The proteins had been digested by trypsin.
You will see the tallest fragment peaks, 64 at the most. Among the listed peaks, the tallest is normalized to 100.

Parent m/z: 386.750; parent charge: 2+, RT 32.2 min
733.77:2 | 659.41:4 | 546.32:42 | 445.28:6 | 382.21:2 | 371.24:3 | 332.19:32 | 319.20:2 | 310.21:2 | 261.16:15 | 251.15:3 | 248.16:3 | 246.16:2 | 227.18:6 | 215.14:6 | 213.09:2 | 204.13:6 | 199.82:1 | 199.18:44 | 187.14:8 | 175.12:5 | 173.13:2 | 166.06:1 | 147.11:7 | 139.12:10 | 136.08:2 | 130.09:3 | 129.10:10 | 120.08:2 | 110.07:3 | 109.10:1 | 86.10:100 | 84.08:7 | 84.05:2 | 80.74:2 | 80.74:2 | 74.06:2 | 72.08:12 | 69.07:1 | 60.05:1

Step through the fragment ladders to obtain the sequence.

Neutral precursor mass: 771.485 Da, from m/z 386.750 at charge 2+.

The y series goes from the C-terminus, and its starting value is water plus a proton (19.018):
y1 147.11: +128.09 = K
y2 204.13: +57.02 = G
y3 261.16: +57.03 = G
y4 332.19: +71.03 = A
y5 445.28: +113.09 = L/I
y6 546.32: +101.04 = T
y7 659.41: +113.09 = L/I
What is left from the last y ion to MH+: 113.08 = L/I

Peptide: LITIAGGK | calculated mass: 771.485 Da. These steps cannot tell L from I.

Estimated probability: 0.99
Fragment ions: {"147.11": "y1", "204.13": "y2", "261.16": "y3", "332.19": "y4", "445.28": "y5", "546.32": "y6", "659.41": "y7", "227.18": "b2", "129.10": "y1-H2O", "130.09": "y1-NH3", "310.21": "b3-H2O", "199.18": "a2", "187.14": "internal IT-CO", "215.14": "internal IT", "74.06": "imm. T", "84.08": "imm. K-NH3", "86.10": "imm. L/I"}